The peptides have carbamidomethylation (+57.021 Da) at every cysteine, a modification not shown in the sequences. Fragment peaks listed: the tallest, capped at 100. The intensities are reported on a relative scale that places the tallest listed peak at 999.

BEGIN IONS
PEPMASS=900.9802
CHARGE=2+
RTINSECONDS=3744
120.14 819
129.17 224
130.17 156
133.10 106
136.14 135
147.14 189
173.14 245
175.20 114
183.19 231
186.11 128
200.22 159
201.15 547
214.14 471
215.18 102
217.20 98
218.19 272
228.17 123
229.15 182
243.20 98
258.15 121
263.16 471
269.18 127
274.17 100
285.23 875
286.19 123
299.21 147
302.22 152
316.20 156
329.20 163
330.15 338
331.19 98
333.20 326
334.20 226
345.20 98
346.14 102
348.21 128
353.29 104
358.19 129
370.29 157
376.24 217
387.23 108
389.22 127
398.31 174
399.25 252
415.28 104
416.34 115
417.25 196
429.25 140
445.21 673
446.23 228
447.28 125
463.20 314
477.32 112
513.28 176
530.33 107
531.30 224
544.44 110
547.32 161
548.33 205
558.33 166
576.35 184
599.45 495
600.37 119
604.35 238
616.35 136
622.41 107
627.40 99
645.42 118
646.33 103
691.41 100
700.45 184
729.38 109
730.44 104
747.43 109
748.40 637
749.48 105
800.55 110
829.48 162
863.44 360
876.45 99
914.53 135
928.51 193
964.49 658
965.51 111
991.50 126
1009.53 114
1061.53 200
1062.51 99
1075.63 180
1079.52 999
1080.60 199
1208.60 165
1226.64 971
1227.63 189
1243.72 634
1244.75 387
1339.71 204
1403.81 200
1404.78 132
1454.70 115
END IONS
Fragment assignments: 147.14 y1 +K | 389.22 y3 +LE | 599.45 y5 +PL | 700.45 y6 +T | 829.48 y7 +E | 928.51 y8 +V | 1075.63 y9 +F | 1243.72 y11 +PA | 622.41 y11^2 | 1403.81 y12 +C | 214.14 b2 +VN | 285.23 b3 +A | 398.31 b4 +I | 558.33 b5 +C | 129.17 y1-18 | 258.15 y2-18 | 186.11 a2 | 370.29 a4 | 530.33 a5 | 627.40 a6 | 120.14 imm. F | 600.37 y5+i | 1244.75 y11+i | 1404.78 y12+i
Peptide matches:
1. VNAICPAFVETPLLEK: very strong
Formula: C82H133N19O24S
Precursor error: -1.8 ppm
Cleavages seen: 11 of 15
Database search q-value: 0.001
Source protein: 15-hydroxyprostaglandin dehydrogenase [NAD(+)] (A0A913XW87)
Position in protein: 172-187
Order not shown by the fragments: V1-N2, P6-A7, P12-L13, L14-E15

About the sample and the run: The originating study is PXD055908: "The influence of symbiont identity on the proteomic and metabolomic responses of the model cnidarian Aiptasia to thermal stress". The biological material was derived from Exaiptasia diaphana. Sample details: material: host tissue fraction (symbionts removed). For digestion, trypsin was used. Measured on Orbitrap Fusion Lumos (HCD). MS2 resolution: low (0.5 m/z tolerance).